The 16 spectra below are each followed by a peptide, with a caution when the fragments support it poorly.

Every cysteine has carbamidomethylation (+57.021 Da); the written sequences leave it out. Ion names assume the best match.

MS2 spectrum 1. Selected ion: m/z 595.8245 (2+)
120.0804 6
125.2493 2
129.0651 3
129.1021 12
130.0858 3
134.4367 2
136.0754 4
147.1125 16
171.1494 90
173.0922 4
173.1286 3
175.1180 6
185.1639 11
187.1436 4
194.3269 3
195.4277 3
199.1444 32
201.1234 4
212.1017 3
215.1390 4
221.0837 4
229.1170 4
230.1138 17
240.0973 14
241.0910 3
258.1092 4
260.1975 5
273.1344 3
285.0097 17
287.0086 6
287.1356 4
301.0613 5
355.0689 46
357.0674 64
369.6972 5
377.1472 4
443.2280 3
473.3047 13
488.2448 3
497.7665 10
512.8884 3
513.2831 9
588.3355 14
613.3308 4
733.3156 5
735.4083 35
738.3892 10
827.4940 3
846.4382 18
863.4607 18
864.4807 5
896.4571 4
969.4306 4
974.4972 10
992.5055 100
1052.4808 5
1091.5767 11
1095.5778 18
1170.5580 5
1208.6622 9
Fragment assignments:
147.1125	y1
260.1975	y2
473.3047	y4
588.3355	y5
735.4083	y6
863.4607	y7
992.5055	y8
1091.5767	y9
199.1444	b2
129.1021	y1-H2O
130.0858	y1-NH3
846.4382	y7-NH3
974.4972	y8-H2O
488.2448	y8-NH3²⁺
171.1494	a2
201.1234	int. VE-CO
229.1170	int. VE
230.1138	int. EQ-CO
240.0973	int. EQ-H2O
258.1092	int. EQ
377.1472	int. FN[Deamidated]N
120.0804	imm. F
Peptide: VVEQFN[Deamidated]NVLK
Confidence in the match: 95%
Mass error: +0.1 ppm
Matched intensity: 59%
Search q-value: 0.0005
Protein: alpha-glucosidase (LOC113492491, A0A7E5VBV1)
Species: Trichoplusia ni
Order not shown by the fragments: N7-V8

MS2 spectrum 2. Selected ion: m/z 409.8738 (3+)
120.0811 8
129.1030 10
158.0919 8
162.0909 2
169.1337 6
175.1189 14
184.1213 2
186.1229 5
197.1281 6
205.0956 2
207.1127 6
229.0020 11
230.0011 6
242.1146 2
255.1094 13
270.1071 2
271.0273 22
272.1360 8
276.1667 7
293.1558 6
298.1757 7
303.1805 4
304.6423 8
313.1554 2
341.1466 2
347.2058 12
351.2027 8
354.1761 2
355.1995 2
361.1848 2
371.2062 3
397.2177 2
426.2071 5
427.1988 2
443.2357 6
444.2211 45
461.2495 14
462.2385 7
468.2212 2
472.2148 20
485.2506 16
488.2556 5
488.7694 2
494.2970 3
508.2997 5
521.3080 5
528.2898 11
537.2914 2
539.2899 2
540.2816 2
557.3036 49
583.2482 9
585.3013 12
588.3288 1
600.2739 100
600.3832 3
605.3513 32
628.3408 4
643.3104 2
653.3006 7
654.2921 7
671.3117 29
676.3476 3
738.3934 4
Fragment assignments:
175.1189	y1
276.1667	y2
347.2058	y3
444.2211	y4
557.3036	y5
628.3408	y6
272.1360	b2
371.2062	b3
485.2506	b4
600.2739	b5
671.3117	b6
158.0919	y1-NH3
426.2071	y4-H2O
427.1988	y4-NH3
539.2899	y5-H2O
540.2816	y5-NH3
255.1094	b2-NH3
354.1761	b3-NH3
468.2212	b4-NH3
583.2482	b5-NH3
653.3006	b6-H2O
654.2921	b6-NH3
270.1071	int. N[Ammonia-loss]AT
Peptide: DRVNDALN[Ammonia-loss]ATR
Confidence in the match: 70%

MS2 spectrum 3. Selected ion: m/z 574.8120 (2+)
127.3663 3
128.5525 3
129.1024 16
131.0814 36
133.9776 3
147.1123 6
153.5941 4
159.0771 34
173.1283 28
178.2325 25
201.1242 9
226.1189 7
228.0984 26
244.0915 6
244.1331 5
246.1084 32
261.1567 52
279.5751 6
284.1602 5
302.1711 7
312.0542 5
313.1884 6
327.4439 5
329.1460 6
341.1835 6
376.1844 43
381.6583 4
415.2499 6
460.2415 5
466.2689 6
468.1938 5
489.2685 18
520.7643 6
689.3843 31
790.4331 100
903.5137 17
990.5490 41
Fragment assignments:
147.1123	y1
261.1567	y2
376.1844	y3
489.2685	y4
689.3843	y6
790.4331	y7
903.5137	y8
990.5490	y9
159.0771	b2
246.1084	b3
460.2415	b5
129.1024	y1-H2O
244.1331	y2-NH3
228.0984	b3-H2O
341.1835	b4-H2O
131.0814	a2
173.1283	int. SI-CO
201.1242	int. SI
284.1602	int. SIT-H2O
302.1711	int. SIT
Peptide: SASITSLLN[Deamidated]NK
Confidence in the match: 98%
Mass error: +0.9 ppm
Matched intensity: 83%
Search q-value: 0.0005
Protein: Ubiquitin-like modifier-activating enzyme ATG7 (LOC113503546, A0A7E5WKR8)
Species: Trichoplusia ni
Order not shown by the fragments: S1-A2, S6-L7

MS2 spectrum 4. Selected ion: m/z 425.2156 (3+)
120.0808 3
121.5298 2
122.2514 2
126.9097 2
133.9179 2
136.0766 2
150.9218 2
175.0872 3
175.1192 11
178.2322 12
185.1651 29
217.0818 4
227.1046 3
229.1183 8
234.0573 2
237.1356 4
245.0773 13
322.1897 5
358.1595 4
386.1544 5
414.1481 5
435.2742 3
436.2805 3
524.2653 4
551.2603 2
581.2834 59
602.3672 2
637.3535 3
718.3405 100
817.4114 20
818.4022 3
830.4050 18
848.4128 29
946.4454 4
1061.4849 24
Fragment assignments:
175.1192	y1
524.2653	y3
581.2834	y4
718.3405	y5
817.4114	y6
946.4454	y7
1061.4849	y8
185.1651	a2
217.0818	int. DE-CO
229.1183	int. ID
237.1356	int. VH
245.0773	int. DE
358.1595	int. IDE
120.0808	imm. F
Peptide: VIDEVHGFW[Oxidation]R
Confidence in the match: 70%

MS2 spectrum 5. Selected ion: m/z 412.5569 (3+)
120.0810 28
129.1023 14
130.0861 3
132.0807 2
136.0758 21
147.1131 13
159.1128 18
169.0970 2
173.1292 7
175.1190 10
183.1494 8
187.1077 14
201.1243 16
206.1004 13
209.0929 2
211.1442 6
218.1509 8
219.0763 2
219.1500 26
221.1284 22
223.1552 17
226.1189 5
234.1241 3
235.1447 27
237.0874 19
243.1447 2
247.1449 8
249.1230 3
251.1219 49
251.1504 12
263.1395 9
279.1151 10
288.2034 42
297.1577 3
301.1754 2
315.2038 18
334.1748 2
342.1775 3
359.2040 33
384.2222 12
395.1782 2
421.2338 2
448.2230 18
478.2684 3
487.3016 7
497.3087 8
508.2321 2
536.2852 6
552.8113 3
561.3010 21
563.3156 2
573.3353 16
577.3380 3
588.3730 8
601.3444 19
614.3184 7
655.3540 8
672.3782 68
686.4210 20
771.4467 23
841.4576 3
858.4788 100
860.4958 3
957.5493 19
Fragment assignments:
175.1190	y1
359.2040	y3
487.3016	y4
601.3444	y5
301.1754	y5²⁺
672.3782	y6
771.4467	y7
858.4788	y8
957.5493	y9
552.8113	y10²⁺
279.1151	b2
342.1775	y3-NH3
235.1447	y4-H2O²⁺
655.3540	y6-NH3
841.4576	y8-NH3
421.2338	y8-NH3²⁺
251.1219	a2
159.1128	int. VS-CO
169.0970	int. VS-H2O
187.1077	int. VS
219.1500	int. FV-CO
243.1447	int. NK
247.1449	int. FV
334.1748	int. FVS
120.0810	imm. F
Peptide: MFVSVANKPSR
Confidence in the match: 99%
Mass error: -0.3 ppm
Matched intensity: 55%
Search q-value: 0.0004
Protein: LDLR chaperone boca-like (LOC113498965, A0A7E5W366)
Species: Trichoplusia ni
Specificity: one end was not made by the enzyme
Order not shown by the fragments: P9-S10

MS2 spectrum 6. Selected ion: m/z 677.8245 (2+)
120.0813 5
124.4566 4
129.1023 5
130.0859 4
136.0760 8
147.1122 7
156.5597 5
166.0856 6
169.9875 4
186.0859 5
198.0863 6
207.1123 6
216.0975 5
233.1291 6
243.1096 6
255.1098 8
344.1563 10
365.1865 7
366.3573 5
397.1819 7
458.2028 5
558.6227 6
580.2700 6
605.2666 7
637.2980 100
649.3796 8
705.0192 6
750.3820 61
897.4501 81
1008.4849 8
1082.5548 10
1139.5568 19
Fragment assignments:
147.1122	y1
365.1865	y3
580.2700	y5
637.2980	y6
750.3820	y7
897.4501	y8
1139.5568	y11
216.0975	b2
458.2028	b5
605.2666	b6
129.1023	y1-H2O
130.0859	y1-NH3
1008.4849	y9-NH3
198.0863	b2-H2O
255.1098	b3-H2O
186.0859	int. GQ
243.1096	int. GGQ
344.1563	int. TGGQ
120.0813	imm. F
Peptide: [Carbamyl]-ATGGQFIGSQSMK
Confidence in the match: 85%
Mass error: -0.2 ppm
Matched intensity: 81%
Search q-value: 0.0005
Order not shown by the fragments: A1-T2, G3-Q5, S9-Q10, S11-M12

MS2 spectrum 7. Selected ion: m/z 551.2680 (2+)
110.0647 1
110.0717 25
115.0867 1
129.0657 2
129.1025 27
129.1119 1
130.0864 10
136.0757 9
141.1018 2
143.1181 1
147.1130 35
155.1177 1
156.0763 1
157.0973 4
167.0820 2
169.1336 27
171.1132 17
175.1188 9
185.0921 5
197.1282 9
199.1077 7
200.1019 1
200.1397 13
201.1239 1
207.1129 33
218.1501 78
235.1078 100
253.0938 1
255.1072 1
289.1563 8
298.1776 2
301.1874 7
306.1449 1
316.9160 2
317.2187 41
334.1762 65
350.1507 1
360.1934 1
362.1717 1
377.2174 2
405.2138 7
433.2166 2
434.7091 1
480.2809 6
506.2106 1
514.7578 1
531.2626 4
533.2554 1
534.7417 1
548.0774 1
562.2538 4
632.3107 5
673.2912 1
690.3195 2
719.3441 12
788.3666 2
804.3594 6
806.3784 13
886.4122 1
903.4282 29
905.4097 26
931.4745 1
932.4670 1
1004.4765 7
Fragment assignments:
175.1188	y1
433.2166	y4
562.2538	y5
690.3195	y6
804.3594	y7
905.4097	y8
1004.4765	y9
197.1282	b2
298.1776	b3
673.2912	y6-NH3
169.1336	a2
129.1119	imm. R
Peptide: PVTNQENSGR
Confidence in the match: 90%
Mass error: +0.4 ppm
Matched intensity: 14%
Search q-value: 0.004
Order not shown by the fragments: N7-G9

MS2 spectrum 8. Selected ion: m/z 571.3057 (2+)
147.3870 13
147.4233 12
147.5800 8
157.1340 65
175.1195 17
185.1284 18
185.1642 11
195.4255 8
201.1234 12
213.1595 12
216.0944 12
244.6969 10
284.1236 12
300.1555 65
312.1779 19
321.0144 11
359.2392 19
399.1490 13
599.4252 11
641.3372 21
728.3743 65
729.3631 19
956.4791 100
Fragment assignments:
175.1195	y1
312.1779	y2
641.3372	y5
728.3743	y6
956.4791	y8
185.1284	b2
300.1555	b3
157.1340	a2
201.1234	int. LS
Peptide: ALDLSSLEHR as its M+1 isotope
Confidence in the match: 99%
Matched intensity: 69%
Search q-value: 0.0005
Protein: Formin-like protein 6 isoform X1 (LOC113497128, A0A7E5VVG4)
Species: Trichoplusia ni
Order not shown by the fragments: A1-L2, S6-E8

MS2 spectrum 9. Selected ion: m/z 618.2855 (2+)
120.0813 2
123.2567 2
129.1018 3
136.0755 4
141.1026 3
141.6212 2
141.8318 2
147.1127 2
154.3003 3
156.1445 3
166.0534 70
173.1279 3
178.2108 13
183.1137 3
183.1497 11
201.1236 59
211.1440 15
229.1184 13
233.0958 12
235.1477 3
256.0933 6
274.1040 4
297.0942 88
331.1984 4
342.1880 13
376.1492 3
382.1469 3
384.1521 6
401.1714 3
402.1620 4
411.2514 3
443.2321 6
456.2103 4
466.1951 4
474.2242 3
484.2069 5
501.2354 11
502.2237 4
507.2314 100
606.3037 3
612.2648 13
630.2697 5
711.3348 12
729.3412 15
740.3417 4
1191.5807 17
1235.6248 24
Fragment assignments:
166.0534	y1
297.0942	y2
507.2314	y4
606.3037	y5
229.1184	b2
401.1714	b4
630.2697	b6
729.3412	b7
233.0958	y2-CH4SO
443.2321	y4-CH4SO
484.2069	b5-H2O
612.2648	b6-H2O
711.3348	b7-H2O
201.1236	a2
183.1497	int. PI-CO
211.1440	int. PI
256.0933	int. DGT-H2O
274.1040	int. DGT
342.1880	int. PIM
402.1620	int. DGTQ
Peptide: DIDGTQVPIMM[Oxidation]
Confidence in the match: 98%
Mass error: -0.7 ppm
Matched intensity: 76%
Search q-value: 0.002
Specificity: one end was not made by the enzyme
Order not shown by the fragments: D1-I2, D3-G4, T5-Q6, P8-I9

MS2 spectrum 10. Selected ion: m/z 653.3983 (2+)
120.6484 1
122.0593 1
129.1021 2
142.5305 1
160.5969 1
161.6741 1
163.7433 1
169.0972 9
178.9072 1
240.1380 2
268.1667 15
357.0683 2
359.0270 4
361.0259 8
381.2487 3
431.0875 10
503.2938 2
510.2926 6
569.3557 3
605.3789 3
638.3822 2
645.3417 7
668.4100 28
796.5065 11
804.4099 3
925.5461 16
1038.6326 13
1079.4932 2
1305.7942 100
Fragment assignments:
668.4100	y6
796.5065	y7
925.5461	y8
1038.6326	y9
569.3557	y10²⁺
169.0972	b2
268.1667	b3
381.2487	b4
510.2926	b5
638.3822	b6
1305.7942	prec
Peptide: PAVIEKPVVTPR
Confidence in the match: 90%
Mass error: +0.3 ppm
Matched intensity: 80%
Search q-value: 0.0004
Protein: Uncharacterized protein LOC113507590 (LOC113507590, A0A7E5WZC1)
Species: Trichoplusia ni
Order not shown by the fragments: P1-A2, P7-R12

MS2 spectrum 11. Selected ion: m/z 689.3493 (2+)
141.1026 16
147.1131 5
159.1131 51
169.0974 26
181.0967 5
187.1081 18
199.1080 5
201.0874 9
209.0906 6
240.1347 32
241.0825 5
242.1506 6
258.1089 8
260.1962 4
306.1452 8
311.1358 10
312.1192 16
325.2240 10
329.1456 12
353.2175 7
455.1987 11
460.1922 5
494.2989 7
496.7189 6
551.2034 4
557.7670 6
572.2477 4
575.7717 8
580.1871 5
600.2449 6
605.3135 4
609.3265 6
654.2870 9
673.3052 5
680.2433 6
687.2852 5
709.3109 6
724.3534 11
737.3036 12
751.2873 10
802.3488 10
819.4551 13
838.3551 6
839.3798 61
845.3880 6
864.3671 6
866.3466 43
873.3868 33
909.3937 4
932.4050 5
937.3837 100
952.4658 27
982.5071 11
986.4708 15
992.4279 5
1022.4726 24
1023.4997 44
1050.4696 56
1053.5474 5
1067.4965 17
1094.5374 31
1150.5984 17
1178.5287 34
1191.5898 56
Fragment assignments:
147.1131	y1
260.1962	y2
494.2989	y4
609.3265	y5
724.3534	y6
839.3798	y7
952.4658	y8
1023.4997	y9
1094.5374	y10
1191.5898	y11
187.1081	b2
169.0974	b2-H2O
159.1131	a2
240.1347	int. PAA
353.2175	int. PAAI
Peptide: SVPAAIN[Deamidated]DDAYLK
Confidence in the match: 99%
Mass error: +1.2 ppm
Matched intensity: 38%
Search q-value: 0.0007
Protein: Malate dehydrogenase (LOC113497832, A0A7E5VZ65)
Species: Trichoplusia ni
Order not shown by the fragments: S1-V2, A10-Y11

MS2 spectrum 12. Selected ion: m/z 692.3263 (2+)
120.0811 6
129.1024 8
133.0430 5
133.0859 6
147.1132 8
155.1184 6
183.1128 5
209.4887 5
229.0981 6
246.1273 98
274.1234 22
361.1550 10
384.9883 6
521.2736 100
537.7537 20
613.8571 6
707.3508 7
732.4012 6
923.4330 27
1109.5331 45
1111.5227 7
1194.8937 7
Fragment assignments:
147.1132	y1
521.2736	y4
707.3508	y5
923.4330	y7
1109.5331	y9
274.1234	b2
361.1550	b3
129.1024	y1-H2O
133.0430	a1
246.1273	a2
Peptide: CLSVDTWPNYK as its M+1 isotope
Confidence in the match: 99%
Matched intensity: 79%
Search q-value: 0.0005
Protein: Myosin-IB isoform X1 (LOC113492074, A0A7E5VA48)
Species: Trichoplusia ni
Order not shown by the fragments: C1-L2, D5-T6, P8-Y10

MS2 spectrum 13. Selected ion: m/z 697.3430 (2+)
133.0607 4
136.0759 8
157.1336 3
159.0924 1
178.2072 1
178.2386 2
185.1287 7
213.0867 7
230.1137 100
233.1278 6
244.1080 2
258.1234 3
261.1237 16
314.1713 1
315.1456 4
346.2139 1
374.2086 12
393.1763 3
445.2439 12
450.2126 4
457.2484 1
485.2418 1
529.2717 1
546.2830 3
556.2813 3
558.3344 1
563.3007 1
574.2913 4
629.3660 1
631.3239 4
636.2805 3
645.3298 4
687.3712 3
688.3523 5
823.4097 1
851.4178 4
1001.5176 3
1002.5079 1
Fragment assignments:
133.0607	y1
230.1137	y2
393.1763	y3
636.2805	y5
185.1287	b2
314.1713	b3
574.2913	b5
687.3712	b6
1001.5176	b9
213.0867	y2-NH3
556.2813	b5-H2O
157.1336	a2
233.1278	int. PY-CO
244.1080	int. WG
258.1234	int. AW
261.1237	int. PY
315.1456	int. AWG
374.2086	int. PYI
445.2439	int. PYIA
631.3239	int. PYIAW
136.0759	imm. Y
159.0924	imm. W
Peptide: IAEPYIAWGYPN
Confidence in the match: 99%
Mass error: +0.0 ppm
Matched intensity: 86%
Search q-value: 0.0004
Specificity: one end was not made by the enzyme
Order not shown by the fragments: I1-A2, P4-Y5, W8-G9

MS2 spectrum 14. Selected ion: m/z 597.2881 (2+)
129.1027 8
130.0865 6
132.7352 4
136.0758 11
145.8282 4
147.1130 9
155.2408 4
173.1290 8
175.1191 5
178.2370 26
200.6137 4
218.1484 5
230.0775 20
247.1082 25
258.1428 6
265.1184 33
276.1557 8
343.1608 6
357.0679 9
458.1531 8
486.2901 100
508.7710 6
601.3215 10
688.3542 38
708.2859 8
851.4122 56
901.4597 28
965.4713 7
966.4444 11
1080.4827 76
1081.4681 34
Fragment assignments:
147.1130	y1
276.1557	y2
486.2901	y4
601.3215	y5
688.3542	y6
851.4122	y7
966.4444	y8
1080.4827	y9
343.1608	b3
708.2859	b6
129.1027	y1-H2O
130.0865	y1-NH3
258.1428	y2-H2O
230.0775	int. NN[Deamidated]
136.0758	imm. Y
Peptide: INN[Deamidated]YSDPLEK
Confidence in the match: 60%
Other contenders: IN[Deamidated]NYSDPLEK 40%
Protein: Ubiquitin carboxyl-terminal hydrolase 7 (LOC113492018, A0A7E5V9X9)
Species: Trichoplusia ni

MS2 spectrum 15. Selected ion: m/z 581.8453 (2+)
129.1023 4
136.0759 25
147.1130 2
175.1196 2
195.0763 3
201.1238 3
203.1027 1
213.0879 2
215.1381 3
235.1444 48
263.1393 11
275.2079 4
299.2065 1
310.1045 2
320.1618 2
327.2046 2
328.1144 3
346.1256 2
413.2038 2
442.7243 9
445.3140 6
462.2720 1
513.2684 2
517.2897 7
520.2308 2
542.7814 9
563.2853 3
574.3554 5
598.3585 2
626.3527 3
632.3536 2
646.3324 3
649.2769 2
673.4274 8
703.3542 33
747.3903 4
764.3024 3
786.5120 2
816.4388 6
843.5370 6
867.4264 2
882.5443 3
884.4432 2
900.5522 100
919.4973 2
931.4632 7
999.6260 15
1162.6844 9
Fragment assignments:
147.1130	y1
275.2079	y2
445.3140	y4
574.3554	y5
673.4274	y6
786.5120	y7
843.5370	y8
900.5522	y9
999.6260	y10
263.1393	b2
320.1618	b3
129.1023	y1-H2O
882.5443	y9-H2O
235.1444	a2
1162.6844	prec
299.2065	int. GIK
327.2046	int. VGGL
136.0759	imm. Y
Peptide: YVGGLVEGIKK
Confidence in the match: 99%
Mass error: +0.2 ppm
Matched intensity: 67%
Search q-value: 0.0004
Specificity: one end was not made by the enzyme
Order not shown by the fragments: G8-I9

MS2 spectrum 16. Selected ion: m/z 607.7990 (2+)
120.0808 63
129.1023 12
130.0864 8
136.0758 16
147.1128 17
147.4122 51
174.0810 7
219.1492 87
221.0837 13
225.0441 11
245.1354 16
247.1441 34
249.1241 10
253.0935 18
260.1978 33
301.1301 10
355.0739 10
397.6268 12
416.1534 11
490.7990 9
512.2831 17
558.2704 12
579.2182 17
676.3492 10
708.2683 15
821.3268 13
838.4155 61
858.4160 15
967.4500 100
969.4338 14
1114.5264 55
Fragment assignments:
147.1128	y1
260.1978	y2
512.2831	y4
838.4155	y6
967.4500	y7
1114.5264	y8
247.1441	b2
129.1023	y1-H2O
130.0864	y1-NH3
219.1492	a2
253.0935	int. HD
301.1301	int. YH
416.1534	int. YHD
579.2182	int. YYHD
120.0808	imm. F
136.0758	imm. Y
Peptide: VFEYYHDIK as its M+1 isotope
Confidence in the match: 95%
Other contenders: VFEYYHDLK as its M+1 isotope 5%
Matched intensity: 72%
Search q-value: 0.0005
Order not shown by the fragments: H6-D7

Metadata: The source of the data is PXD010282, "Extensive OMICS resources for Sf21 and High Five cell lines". Species listed for the study: Spodoptera frugiperda and Trichoplusia ni. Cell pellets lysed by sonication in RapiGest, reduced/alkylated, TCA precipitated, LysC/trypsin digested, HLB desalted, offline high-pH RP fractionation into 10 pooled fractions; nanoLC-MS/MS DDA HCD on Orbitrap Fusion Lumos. Protein cleavage by trypsin. The peak lists were processed by MaxQuant, which moves fragments of known charge to their 1+ m/z.